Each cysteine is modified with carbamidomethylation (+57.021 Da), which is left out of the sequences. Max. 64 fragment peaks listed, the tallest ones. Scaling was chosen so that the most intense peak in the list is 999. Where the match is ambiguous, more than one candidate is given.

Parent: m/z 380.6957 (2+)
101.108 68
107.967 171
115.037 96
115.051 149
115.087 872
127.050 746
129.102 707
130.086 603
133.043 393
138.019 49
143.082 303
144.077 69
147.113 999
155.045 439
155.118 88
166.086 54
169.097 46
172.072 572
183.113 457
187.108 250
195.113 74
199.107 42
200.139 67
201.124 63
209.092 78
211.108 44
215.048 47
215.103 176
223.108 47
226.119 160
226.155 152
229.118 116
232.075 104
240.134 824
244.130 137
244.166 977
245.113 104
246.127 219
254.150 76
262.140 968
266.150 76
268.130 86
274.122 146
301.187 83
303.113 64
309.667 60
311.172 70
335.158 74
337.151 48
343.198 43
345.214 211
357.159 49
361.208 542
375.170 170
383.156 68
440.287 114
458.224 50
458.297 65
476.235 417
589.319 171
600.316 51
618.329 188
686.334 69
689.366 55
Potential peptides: {"GNLDVDK": "99%"}
Molecular formula: C31H53N9O13
Theoretical neutral mass: 759.3763 Da
Error: +0.7 ppm
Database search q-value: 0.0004
Neutral mass: 759.377 Da
Order not shown by the fragments: G1-N2
Peak annotations:
147.11 y1
262.14 y2
361.21 y3
476.24 y4
589.32 y5
172.07 b2
129.10 y1-H2O
130.09 y1-NH3
244.13 y2-H2O
245.11 y2-NH3
343.20 y3-H2O
458.22 y4-H2O
686.33 y6-NH3
155.05 b2-NH3
268.13 b3-NH3
383.16 b4-NH3
144.08 a2
101.11 Imm-K

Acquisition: Sample from Rattus norvegicus. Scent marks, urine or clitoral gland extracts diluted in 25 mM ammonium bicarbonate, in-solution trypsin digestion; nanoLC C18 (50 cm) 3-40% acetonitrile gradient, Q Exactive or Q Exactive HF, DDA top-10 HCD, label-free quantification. Recorded for this sample: method: nanoLC-MS/MS, data-dependent acquisition, label-free. The proteins had been digested by trypsin.